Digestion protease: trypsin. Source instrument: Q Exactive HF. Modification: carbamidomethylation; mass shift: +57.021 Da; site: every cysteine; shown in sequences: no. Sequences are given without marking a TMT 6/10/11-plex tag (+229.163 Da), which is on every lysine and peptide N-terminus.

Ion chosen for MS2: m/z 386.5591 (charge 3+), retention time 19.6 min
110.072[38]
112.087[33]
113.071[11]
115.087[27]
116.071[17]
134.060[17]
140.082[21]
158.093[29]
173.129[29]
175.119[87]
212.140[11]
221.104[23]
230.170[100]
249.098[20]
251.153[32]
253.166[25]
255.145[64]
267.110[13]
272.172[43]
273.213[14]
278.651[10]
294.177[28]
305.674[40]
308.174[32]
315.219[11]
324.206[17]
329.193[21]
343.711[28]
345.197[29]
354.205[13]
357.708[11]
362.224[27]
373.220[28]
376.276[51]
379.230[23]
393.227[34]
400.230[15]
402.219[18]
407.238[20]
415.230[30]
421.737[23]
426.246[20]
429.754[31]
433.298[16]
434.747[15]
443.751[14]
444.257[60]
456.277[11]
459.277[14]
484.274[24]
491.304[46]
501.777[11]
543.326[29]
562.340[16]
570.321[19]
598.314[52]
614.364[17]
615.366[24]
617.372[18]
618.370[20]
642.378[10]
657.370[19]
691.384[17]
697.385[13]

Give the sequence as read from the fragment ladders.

Precursor record: m/z 386.5591 | charge 3+ | neutral mass 1156.655 Da.

Start at 19.018 (water plus a proton) and follow the y series from the C-terminus:
y1 175.119: +156.101 = R
y2 272.172: +97.053 = P
y3 373.220: +101.048 = T
y4 444.257: +71.037 = A
y5 543.326: +99.069 = V
y6 657.370: +114.044 = N
Difference between MH+ and the last y ion: 500.29 = a gap (could be D + R, after taking off the terminal +229.16, in either order)

Result: [gap 500.29]NVATPR, incomplete where a mass is shown.

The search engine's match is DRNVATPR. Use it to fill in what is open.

Gap 500.29 -> [TMT6plex]-DR (500.291)
Total: 1156.652 Da calculated, 1156.655 Da from the precursor.

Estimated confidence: very high, 99%
Fragment assignments:
y1 175.119
y2 272.172
y3 373.220
y4 444.257
y5 543.326
y6 657.370
y7++ 407.238
b1 345.197
b2++ 251.153
b3++ 308.174
b4++ 357.708
b5++ 393.227
b6++ 443.751
y1-NH3 158.093
y2-NH3 255.145
y4-H2O 426.246
b2-NH3 484.274
b3-NH3 598.314
b4-NH3 697.385
b6-H2O++ 434.747
immonium R-NH3 112.087
intact tag 230.170